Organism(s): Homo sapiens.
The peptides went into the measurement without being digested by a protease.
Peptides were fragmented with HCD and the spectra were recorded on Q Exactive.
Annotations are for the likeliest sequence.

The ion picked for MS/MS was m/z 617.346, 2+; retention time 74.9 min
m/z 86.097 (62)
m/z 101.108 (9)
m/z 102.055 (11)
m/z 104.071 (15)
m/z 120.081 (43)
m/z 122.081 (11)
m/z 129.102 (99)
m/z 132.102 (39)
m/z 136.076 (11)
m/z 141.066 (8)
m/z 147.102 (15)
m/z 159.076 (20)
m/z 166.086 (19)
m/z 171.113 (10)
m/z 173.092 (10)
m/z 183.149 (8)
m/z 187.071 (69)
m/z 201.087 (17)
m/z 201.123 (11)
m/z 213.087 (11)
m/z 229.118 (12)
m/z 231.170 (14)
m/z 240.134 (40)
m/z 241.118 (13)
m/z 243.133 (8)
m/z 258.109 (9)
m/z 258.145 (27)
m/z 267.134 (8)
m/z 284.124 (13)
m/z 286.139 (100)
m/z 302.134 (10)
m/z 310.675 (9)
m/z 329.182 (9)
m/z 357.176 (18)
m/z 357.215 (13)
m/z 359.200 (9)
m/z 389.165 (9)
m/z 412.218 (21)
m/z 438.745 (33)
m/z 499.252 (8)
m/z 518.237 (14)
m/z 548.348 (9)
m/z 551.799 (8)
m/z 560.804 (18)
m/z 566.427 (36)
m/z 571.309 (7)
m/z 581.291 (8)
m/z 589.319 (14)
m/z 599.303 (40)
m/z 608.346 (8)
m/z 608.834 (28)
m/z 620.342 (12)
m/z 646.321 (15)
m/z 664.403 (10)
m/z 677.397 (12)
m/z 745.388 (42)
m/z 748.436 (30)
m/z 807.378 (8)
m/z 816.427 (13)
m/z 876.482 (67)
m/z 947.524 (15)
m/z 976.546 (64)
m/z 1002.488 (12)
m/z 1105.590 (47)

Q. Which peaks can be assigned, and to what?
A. 132.102 -> y1, 677.397 -> y5, 748.436 -> y6, 976.546 -> y8, 1105.590 -> y9, 258.145 -> b2, 357.215 -> b3, 551.799 -> b9 2+, 240.134 -> b2-H2O, 241.118 -> b2-NH3, 101.108 -> a1, 608.346 -> prec-H2O 2+, 608.834 -> prec-NH3 2+, 86.097 -> immonium L/I, 102.055 -> immonium E, 120.081 -> immonium F

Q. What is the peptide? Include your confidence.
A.
1) KEVEAEFLRL - 0.99
Likely interfering peptide: GEVAPDAKSFVL (2+, m/z 616.83): 187.071 -> b2, 231.170 -> y2, 286.139 -> b3, 357.176 -> b4, 664.403 -> y6, 876.482 -> y8, 947.524 -> y9, 1002.488 -> b10